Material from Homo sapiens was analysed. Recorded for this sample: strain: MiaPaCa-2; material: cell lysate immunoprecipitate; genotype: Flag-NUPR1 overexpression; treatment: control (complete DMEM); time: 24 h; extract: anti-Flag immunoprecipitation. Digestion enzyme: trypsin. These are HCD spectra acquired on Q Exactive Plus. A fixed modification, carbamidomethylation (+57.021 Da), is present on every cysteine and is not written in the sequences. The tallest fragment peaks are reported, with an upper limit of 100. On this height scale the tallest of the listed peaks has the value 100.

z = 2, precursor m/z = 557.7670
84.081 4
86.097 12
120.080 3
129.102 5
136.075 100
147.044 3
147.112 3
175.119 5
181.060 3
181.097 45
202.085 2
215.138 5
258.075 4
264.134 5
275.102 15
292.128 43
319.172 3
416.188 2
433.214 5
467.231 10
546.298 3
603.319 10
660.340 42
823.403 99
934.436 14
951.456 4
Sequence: YQYGGLNSGR
Chance of being right: 99%
Runners-up: none
Monoisotopic mass: 1113.5203 Da
Mass error: -0.8 ppm
Matched intensity: 83%
Cleavages seen: 8 of 9
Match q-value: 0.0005
Species: Homo sapiens
Observed mass: 1113.519 Da
Fragment annotation:
136.075  imm(Y)
823.403  y8
292.128  b2
660.340  y7
275.102  b2-NH3
934.436  y9-NH3
86.097  imm(L/I)
467.231  y9-H2O^2
603.319  y6
433.214  y4
264.134  a2
175.119  y1
951.456  y9
546.298  y5
319.172  y3
416.188  y4-NH3